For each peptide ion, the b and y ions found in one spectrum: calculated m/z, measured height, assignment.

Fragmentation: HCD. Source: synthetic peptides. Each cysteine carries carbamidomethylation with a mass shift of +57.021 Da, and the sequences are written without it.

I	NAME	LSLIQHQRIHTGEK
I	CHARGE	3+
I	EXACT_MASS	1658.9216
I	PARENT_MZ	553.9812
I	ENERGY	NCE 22
MZ INTENSITY Annotation
617.326 50 y10++
673.868 75 y11++
730.410 100 y12++
773.926 75 y13++

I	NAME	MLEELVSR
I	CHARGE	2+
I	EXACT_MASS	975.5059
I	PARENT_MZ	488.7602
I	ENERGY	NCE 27
MZ INTENSITY Annotation
175.119 5 y1+
245.132 29 b2+
262.151 10 y2+
361.219 12 y3+
374.174 6 b3+
423.240 5 y7++
474.303 15 y4+
503.217 3 b4+
603.346 32 y5+
715.370 4 b6+
732.389 100 y6+
845.473 27 y7+

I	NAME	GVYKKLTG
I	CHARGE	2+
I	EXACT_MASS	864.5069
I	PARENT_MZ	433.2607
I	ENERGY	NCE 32
MZ INTENSITY Annotation
157.097 53 b2+
177.087 52 y2+
290.171 6 y3+
320.160 6 b3+
355.216 98 y6++
404.750 22 y7++
418.266 64 y4+
546.361 70 y5+
576.350 10 b5+
689.434 19 b6+
709.424 100 y6+

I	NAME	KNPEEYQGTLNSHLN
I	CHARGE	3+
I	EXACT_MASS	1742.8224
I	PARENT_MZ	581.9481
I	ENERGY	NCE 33
MZ INTENSITY Annotation
133.061 85 y1+
243.145 24 b2+
246.145 24 y2+
299.645 4 b5++
340.198 2 b3+
349.185 4 y6++
381.177 5 b6++
383.204 27 y3+
445.206 4 b7++
469.241 18 b4+
473.717 5 b8++
584.279 45 y5+
598.283 100 b5+
681.320 5 b12++
697.363 33 y6+
761.346 36 b6+
798.410 11 y7+
855.432 40 y8+
889.405 9 b7+
946.427 4 b8+
1047.474 4 b9+

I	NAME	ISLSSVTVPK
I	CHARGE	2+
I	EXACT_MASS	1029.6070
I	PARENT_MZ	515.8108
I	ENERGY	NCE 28
MZ INTENSITY Annotation
147.113 4 y1+
201.123 77 b2+
244.166 62 y2+
314.207 3 b3+
343.234 7 y3+
401.239 5 b4+
415.753 10 y8++
444.282 11 y4+
459.269 2 y9++
488.271 3 b5+
543.350 8 y5+
587.340 5 b6+
630.382 35 y6+
717.414 96 y7+
830.498 88 y8+
917.530 100 y9+

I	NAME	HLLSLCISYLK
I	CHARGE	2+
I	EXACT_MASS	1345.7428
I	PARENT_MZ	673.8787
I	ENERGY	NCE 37
MZ INTENSITY Annotation
147.113 26 y1+
251.150 100 b2+
260.197 21 y2+
282.679 2 b5++
362.694 7 b6++
364.234 13 b3+
423.260 14 y3+
451.266 7 b4+
462.752 5 b8++
510.292 28 y4+
564.350 15 b5+
623.376 9 y5+
724.381 25 b6+
783.407 11 y6+
837.465 9 b7+
896.491 7 y7+
924.497 9 b8+
983.523 19 y8+
1087.560 4 b9+
1096.607 33 y9+
1209.691 13 y10+

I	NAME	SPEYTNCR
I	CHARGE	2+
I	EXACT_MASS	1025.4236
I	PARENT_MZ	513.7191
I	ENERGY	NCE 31
MZ INTENSITY Annotation
175.119 5 y1+
185.092 34 b2+
275.624 1 y4++
314.135 24 b3+
335.150 7 y2+
449.193 23 y3+
470.203 64 y7++
477.198 3 b4+
550.240 60 y4+
713.304 100 y5+
842.346 85 y6+
939.399 5 y7+

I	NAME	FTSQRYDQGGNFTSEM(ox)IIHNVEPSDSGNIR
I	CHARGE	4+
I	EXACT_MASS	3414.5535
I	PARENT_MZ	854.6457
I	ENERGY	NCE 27
MZ INTENSITY Annotation
175.119 11 y1+
249.123 17 b2+
423.209 33 y8++
546.299 17 y5+
627.779 22 b11++
662.816 11 y12++
701.313 17 b12++
748.358 17 y7+
751.837 11 b13++
845.411 100 y8+
849.417 28 y15++
898.405 11 b7+
913.939 6 y16++
957.455 33 y17++
974.454 17 y9+
1007.979 44 y18++
1026.464 11 b8+
1027.476 11 y27+++
1056.486 17 y28+++
1073.522 17 y10+
1081.513 17 y19++
1083.485 6 b9+
1090.169 6 y29+++
1115.005 6 b19++
1138.534 11 y20++
1140.507 11 b10+
1172.027 6 b20++
1187.565 11 y11+
1195.556 11 y22++
1221.561 11 b21++
1254.550 17 b11+
1286.082 11 b22++
1324.624 11 y12+

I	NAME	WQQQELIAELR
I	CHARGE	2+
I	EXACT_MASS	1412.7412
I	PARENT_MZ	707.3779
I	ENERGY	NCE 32
MZ INTENSITY Annotation
175.119 13 y1+
288.203 31 y2+
315.145 38 b2+
417.246 13 y3+
443.204 9 b3+
488.283 46 y4+
550.309 1 y9++
571.262 3 b4+
601.367 36 y5+
614.338 1 y10++
700.305 2 b5+
714.451 36 y6+
813.389 1 b6+
843.493 39 y7+
926.473 1 b7+
971.552 46 y8+
1099.611 100 y9+
1227.669 10 y10+

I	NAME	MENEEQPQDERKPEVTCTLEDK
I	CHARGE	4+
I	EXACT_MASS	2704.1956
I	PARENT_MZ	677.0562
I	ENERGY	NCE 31
MZ INTENSITY Annotation
147.113 13 y1+
261.090 47 b2+
262.140 28 y2+
375.133 9 b3+
391.182 8 y3+
433.700 1 y7++
504.176 6 b4+
504.266 4 y4+
535.603 4 y13+++
596.282 7 y10++
605.314 7 y5+
633.218 5 b5+
648.983 42 y16+++
660.329 2 y11++
691.669 2 y17+++
734.683 7 y18+++
738.380 6 y12++
761.277 3 b6+
765.345 8 y6+
777.697 10 y19+++
802.901 16 y13++
815.711 34 y20+++
853.704 9 b21+++
858.726 15 y21+++
860.415 11 y14++
866.392 12 y7+
924.444 6 y15++
965.461 8 y8+
972.970 100 y16++
1037.000 6 y17++
1094.503 2 y9+
1101.521 10 y18++
1166.042 2 y19++
1191.556 7 y10+

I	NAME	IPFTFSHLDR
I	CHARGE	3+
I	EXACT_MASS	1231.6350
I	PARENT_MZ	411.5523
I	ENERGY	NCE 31
MZ INTENSITY Annotation
175.119 54 y1+
211.144 6 b2+
270.648 31 y4++
290.146 18 y2+
314.164 31 y5++
387.698 37 y6++
403.230 49 y3+
438.222 59 y7++
511.756 44 y8++
540.289 41 y4+
560.283 10 y9++
627.321 100 y5+
774.389 76 y6+
875.437 78 y7+
1022.505 29 y8+

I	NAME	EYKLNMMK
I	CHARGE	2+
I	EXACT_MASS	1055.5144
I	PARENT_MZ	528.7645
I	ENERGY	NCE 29
MZ INTENSITY Annotation
147.113 87 y1+
278.153 36 y2+
293.113 5 b2+
382.712 36 y6++
409.194 21 y3+
464.243 46 y7++
523.237 59 y4+
534.292 3 b4+
636.321 100 y5+
648.335 5 b5+
764.416 69 y6+
779.376 10 b6+
910.416 5 b7+
927.479 5 y7+

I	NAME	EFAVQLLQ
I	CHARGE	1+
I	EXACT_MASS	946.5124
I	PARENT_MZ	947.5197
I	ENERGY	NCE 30
MZ INTENSITY Annotation
147.076 49 y1+
260.160 39 y2+
277.118 42 b2+
348.155 100 b3+
373.245 7 y3+
447.224 46 b4+
501.303 11 y4+
575.282 37 b5+
688.366 48 b6+

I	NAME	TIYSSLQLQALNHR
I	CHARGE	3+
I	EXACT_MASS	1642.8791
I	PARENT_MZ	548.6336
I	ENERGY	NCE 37
MZ INTENSITY Annotation
175.119 39 y1+
215.139 54 b2+
305.675 1 y5++
312.178 24 y2+
369.704 2 y6++
378.202 3 b3+
426.221 39 y3+
490.275 7 y8++
539.305 41 y4+
546.817 5 y9++
590.333 8 y10++
610.342 90 y5+
633.849 10 y11++
715.381 7 y12++
738.401 100 y6+
851.485 94 y7+
979.543 56 y8+
1092.627 10 y9+
1179.659 11 y10+
1266.691 5 y11+